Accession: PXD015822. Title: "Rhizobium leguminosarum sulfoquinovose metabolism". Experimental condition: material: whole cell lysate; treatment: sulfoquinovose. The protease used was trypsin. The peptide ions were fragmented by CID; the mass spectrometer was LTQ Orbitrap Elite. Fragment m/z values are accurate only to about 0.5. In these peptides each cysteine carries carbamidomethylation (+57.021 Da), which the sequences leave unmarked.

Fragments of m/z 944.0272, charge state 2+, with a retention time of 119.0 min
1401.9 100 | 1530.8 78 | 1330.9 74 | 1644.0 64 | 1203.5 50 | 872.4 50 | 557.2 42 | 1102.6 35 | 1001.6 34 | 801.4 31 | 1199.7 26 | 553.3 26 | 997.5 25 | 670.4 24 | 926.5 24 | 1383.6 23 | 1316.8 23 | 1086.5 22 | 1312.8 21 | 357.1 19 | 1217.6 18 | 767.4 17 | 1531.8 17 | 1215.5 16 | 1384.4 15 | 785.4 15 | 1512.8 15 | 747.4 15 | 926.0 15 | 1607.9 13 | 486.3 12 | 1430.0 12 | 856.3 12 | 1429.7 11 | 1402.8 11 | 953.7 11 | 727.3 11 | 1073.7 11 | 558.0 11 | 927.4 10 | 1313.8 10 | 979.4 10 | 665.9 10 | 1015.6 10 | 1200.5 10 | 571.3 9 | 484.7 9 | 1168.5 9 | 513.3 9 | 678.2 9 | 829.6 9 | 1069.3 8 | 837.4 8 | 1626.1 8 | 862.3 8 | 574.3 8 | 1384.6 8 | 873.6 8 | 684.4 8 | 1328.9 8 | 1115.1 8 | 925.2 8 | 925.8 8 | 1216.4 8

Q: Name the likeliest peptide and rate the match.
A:
1. SVASLLITTEAMIAELPK [0.99]

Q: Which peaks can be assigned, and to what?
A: 357.1 y3, 486.3 y4, 553.3 b6-H2O, 557.2 y5, 571.3 b6, 670.4 y6, 684.4 b7, 767.4 b8-H2O, 785.4 b8, 801.4 y7, 872.4 y8, 873.6 y8 13C, 997.5 b10-H2O, 1001.6 y9, 1015.6 b10, 1086.5 b11, 1102.6 y10, 1199.7 b12-H2O, 1203.5 y11, 1217.6 b12, 1312.8 b13-H2O, 1313.8 b13-H2O 13C, 1316.8 y12, 1330.9 b13, 1383.6 b14-H2O, 1401.9 b14, 1402.8 b14 13C, 1430.0 y13, 1512.8 b15-H2O, 1530.8 b15, 1531.8 b15 13C, 1644.0 b16

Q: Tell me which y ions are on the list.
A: y3, y4, y5, y6, y7, y8, y9, y10, y11, y12 and y13.

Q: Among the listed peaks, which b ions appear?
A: b6, b7, b8, b10, b11, b12, b13, b14, b15 and b16.

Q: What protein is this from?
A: Chaperonin GroEL (groEL, B5ZRD6, Rhizobium leguminosarum), residues 509 to 526; number of other genes with the same peptide: 1.